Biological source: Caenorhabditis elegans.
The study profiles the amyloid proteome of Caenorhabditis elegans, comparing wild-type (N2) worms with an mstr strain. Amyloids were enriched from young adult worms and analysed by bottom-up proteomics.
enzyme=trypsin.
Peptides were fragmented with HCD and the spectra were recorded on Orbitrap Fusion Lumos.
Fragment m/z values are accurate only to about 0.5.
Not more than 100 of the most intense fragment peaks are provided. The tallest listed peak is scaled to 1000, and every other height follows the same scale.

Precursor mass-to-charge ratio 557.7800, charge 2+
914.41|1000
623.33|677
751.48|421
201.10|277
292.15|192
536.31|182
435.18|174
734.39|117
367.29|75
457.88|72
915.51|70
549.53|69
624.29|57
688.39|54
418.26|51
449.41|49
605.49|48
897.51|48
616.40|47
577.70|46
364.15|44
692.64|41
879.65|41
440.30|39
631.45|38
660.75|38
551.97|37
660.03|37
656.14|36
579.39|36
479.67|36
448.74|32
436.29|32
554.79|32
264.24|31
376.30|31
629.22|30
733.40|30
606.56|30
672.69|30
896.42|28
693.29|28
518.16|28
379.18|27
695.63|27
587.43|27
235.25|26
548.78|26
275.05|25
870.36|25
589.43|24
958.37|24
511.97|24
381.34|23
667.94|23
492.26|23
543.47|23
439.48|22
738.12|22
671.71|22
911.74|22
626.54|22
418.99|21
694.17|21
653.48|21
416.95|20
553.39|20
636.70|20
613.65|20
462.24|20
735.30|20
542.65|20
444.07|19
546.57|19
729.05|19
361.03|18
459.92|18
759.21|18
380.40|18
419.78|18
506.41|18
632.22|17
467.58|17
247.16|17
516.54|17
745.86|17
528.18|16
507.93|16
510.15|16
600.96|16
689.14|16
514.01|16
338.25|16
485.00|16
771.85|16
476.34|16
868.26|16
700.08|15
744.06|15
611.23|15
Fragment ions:
  435.18 y3
  536.31 y4
  623.33 y5
  751.48 y6
  914.41 y7
  201.10 b2
  364.15 b3
  492.26 b4
  579.39 b5
  733.40 y6-H2O
  734.39 y6-NH3
  896.42 y7-H2O
  436.29 y3 13C
  624.29 y5 13C
  735.30 y6-NH3 13C
  915.51 y7 13C
Ranking: {"TVYQSTPYR": 0.99}
PTMs: none | Elemental formula: C50H75N13O16 | Precursor error: -0.0 ppm | Cleavages seen: 5 of 8 | Protein match: Uncharacterized protein (CELE_R13H4.2, A5Z2W3) | Residues: 56-64 | Taxon: Caenorhabditis elegans | Order taken from the database: T1-V2, P7-R9